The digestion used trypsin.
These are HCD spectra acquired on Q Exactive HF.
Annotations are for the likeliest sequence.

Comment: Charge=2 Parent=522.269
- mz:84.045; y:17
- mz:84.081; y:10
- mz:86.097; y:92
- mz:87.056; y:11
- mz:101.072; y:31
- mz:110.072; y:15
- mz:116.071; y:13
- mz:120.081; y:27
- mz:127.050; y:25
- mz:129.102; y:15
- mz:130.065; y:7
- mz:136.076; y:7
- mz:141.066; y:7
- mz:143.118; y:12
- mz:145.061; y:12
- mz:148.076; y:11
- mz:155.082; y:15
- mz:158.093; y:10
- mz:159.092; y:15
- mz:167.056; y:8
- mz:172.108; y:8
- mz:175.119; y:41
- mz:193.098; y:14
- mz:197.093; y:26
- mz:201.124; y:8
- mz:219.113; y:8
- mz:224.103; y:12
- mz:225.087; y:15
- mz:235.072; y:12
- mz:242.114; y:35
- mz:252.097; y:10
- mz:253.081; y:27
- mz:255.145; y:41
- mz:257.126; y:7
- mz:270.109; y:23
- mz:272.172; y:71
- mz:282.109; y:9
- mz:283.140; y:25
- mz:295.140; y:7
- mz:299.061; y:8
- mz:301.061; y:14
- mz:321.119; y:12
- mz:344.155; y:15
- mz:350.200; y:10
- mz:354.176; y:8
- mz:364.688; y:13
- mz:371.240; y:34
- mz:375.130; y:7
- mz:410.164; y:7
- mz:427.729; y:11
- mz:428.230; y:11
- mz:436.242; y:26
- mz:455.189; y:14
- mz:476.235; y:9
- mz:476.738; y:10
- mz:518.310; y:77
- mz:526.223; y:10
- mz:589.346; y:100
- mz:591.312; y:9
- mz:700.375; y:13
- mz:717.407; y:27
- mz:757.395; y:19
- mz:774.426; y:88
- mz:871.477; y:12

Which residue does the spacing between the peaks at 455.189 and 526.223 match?
Observed difference: 71.034. Matching residue: alanine (A). Residue mass: 71.037.

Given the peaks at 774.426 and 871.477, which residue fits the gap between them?
The spacing comes out at 97.051. That corresponds to proline (P), residue mass 97.053.

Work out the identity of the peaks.
175.12 -> y1+ +R, 272.17 -> y2+ +P, 371.24 -> y3+ +V, 518.31 -> y4+ +F, 589.35 -> y5+ +A, 717.41 -> y6+ +Q, 774.43 -> y7+ +G, 871.48 -> y8+ +P, 436.24 -> y8++, 270.11 -> b2+ +(cam)-DP, 455.19 -> b4+ +GQ, 526.22 -> b5+ +A, 158.09 -> y1-NH3+, 255.15 -> y2-NH3+, 700.38 -> y6-NH3+, 757.40 -> y7-NH3+, 427.73 -> y8-NH3++, 252.10 -> b2-H2O+, 145.06 -> a1+, 242.11 -> a2+, 155.08 -> internal-PG, 219.11 -> internal-AF, 257.13 -> internal-GQA, 283.14 -> internal-PGQ, 354.18 -> internal-PGQA, 84.05 -> imm(Q-NH3), 101.07 -> imm(Q), 120.08 -> imm(F), 428.23 -> y8-NH3++ M+1

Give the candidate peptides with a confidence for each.
(cam)-DPGQAFVPR
Assignment confidence: high, 90%

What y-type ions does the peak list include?
y1, y2, y3, y4, y5, y6, y7 and y8.